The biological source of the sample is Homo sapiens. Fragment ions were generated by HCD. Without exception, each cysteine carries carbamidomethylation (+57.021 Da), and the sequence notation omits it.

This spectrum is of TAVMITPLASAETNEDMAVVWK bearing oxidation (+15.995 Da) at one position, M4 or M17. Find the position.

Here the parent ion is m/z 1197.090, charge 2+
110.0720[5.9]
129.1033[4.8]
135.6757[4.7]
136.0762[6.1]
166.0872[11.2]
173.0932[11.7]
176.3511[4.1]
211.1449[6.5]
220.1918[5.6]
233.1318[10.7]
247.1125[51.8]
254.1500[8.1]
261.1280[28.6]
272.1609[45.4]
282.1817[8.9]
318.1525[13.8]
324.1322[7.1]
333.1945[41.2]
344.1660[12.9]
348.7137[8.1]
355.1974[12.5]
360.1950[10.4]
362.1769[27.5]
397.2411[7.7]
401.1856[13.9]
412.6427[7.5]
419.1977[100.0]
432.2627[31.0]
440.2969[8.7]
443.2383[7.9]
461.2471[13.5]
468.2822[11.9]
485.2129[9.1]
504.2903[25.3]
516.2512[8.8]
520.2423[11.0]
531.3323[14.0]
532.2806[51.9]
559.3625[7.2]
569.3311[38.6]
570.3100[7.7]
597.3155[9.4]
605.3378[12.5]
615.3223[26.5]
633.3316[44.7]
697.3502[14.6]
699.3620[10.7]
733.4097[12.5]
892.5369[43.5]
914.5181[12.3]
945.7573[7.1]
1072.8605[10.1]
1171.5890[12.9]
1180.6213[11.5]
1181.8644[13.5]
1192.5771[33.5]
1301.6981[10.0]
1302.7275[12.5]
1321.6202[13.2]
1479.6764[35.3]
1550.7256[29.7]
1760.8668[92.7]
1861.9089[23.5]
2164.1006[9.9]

Modified at M4: TAVM[+15.9949]ITPLASAETNEDMAVVWK. The signal assigned to b4+ at 419.1977, b5+ at 532.2806 and y16+ at 1760.8668 is compatible with M4 and not with M17.

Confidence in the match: 99%
Assigned peaks: 333.1945 -> y2+; 432.2627 -> y3+; 531.3323 -> y4+; 733.4097 -> y6+; 1192.5771 -> y10+; 1321.6202 -> y11+; 1479.6764 -> y13+; 1550.7256 -> y14+; 1760.8668 -> y16+; 1861.9089 -> y17+; 173.0932 -> b2+; 272.1609 -> b3+; 419.1977 -> b4+; 532.2806 -> b5+; 633.3316 -> b6+; 914.5181 -> b9+; 129.1033 -> y1-H2O+; 254.1500 -> b3-H2O+; 355.1974 -> b4-CH4SO+; 401.1856 -> b4-H2O+; 468.2822 -> b5-CH4SO+; 569.3311 -> b6-CH4SO+; 615.3223 -> b6-H2O+; 504.2903 -> a5+; 605.3378 -> a6+; 211.1449 -> PL internal; 233.1318 -> M[+15.9949]I-CO internal; 247.1125 -> VM[+15.9949] internal; 261.1280 -> M[+15.9949]I internal; 282.1817 -> PLA internal; 318.1525 -> AVM[+15.9949] internal; 344.1660 -> M[+15.9949]IT-H2O internal; 360.1950 -> VM[+15.9949]I internal; 362.1769 -> M[+15.9949]IT internal; 461.2471 -> VM[+15.9949]IT internal